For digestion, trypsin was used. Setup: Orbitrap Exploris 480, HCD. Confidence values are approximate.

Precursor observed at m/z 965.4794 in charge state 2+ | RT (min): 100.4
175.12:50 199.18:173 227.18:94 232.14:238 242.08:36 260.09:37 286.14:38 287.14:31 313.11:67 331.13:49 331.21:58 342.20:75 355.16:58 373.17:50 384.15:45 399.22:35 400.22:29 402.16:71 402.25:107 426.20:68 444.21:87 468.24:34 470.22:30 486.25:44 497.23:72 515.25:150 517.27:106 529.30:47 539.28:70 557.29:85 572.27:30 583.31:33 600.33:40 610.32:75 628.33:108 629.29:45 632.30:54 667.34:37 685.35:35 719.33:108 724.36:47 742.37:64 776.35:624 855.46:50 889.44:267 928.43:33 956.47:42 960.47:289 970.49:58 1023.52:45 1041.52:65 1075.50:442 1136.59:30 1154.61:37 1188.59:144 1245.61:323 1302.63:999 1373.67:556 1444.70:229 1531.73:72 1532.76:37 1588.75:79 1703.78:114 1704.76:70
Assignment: LLDGSAAGGLDALGSDDAVGR (prob. 99%)
Monoisotopic mass: 1928.9439 Da | Error: +0.2 ppm | Intensity explained: 88% | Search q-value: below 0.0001 | Measured neutral mass: 1928.944 Da
Marked peaks:
m/z 175.12: y1
m/z 232.14: y2
m/z 331.21: y3
m/z 402.25: y4
m/z 517.27: y5
m/z 632.30: y6
m/z 719.33: y7
m/z 776.35: y8
m/z 889.44: y9
m/z 960.47: y10
m/z 1075.50: y11
m/z 1188.59: y12
m/z 1245.61: y13
m/z 1302.63: y14
m/z 1373.67: y15
m/z 1444.70: y16
m/z 1531.73: y17
m/z 1588.75: y18
m/z 1703.78: y19
m/z 227.18: b2
m/z 342.20: b3
m/z 399.22: b4
m/z 486.25: b5
m/z 557.29: b6
m/z 628.33: b7
m/z 685.35: b8
m/z 742.37: b9
m/z 855.46: b10
m/z 970.49: b11
m/z 1041.52: b12
m/z 1154.61: b13
m/z 468.24: b5-H2O
m/z 539.28: b6-H2O
m/z 610.32: b7-H2O
m/z 667.34: b8-H2O
m/z 724.36: b9-H2O
m/z 1023.52: b12-H2O
m/z 1136.59: b13-H2O
m/z 199.18: a2
m/z 529.30: a6
m/z 600.33: a7
m/z 956.47: precursor-H2O^2
m/z 242.08: int(DGS-H2O)
m/z 260.09: int(DGS)
m/z 286.14: int(LDG)
m/z 287.14: int(GSAA)
m/z 331.13: int(DGSA)
m/z 373.17: int(LDGS)